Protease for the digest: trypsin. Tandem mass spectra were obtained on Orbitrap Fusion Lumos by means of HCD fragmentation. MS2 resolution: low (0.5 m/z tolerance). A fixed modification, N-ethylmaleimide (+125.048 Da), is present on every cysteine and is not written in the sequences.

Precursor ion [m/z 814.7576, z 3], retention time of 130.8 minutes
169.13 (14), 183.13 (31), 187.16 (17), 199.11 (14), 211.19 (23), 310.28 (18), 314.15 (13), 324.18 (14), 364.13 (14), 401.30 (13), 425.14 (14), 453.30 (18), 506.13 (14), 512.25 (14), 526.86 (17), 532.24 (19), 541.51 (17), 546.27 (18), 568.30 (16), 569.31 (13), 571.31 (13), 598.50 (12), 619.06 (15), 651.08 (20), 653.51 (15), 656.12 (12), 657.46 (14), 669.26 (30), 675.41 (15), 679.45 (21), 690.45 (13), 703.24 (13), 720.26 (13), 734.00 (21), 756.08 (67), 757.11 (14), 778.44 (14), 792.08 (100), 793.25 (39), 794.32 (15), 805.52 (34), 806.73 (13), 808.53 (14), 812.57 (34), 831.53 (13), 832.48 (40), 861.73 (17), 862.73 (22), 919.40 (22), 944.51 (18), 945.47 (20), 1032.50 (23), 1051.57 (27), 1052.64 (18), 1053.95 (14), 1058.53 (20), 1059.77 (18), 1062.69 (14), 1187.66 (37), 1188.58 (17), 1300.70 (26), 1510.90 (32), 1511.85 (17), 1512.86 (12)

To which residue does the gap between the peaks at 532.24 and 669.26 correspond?
The two peaks differ by 137.02; this matches histidine (H), residue mass 137.06.

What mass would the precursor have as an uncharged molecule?
Evaluating 3 × (m/z − 1.00728) gives 2441.251 Da.

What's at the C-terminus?
Arginine, written R.

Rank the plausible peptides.
TDM(ox)ENLVLPILEILYHVEER [firm]

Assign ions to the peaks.
199.11 = b(2)-H2O, 364.13 = b(3), 532.24 = y(4), 651.08 = y(10)^2+ or y(16)^3+, 669.26 = y(5), 703.24 = b(6)-NH3, 720.26 = b(6), 756.08 = y(12)^2+, 812.57 = y(13)^2+, 832.48 = y(6), 945.47 = y(7), 1058.53 = y(8), 1187.66 = y(9), 1188.58 = y(9) isotope, 1300.70 = y(10), 1510.90 = y(12), 1511.85 = y(12) isotope

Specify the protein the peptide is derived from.
Dymeclin (DYM, Q7RTS9, Homo sapiens), residues 370 to 389; it is shared, with other genes numbering 1.

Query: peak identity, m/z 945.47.
Ion y(7) is the peak at m/z 945.47: the last 7 residues (LYHVEER), charge 1+.

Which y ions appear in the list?
y4, y5, y6, y7, y8, y9, y10, y12 and y13.

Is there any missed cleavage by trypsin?
Count: 0.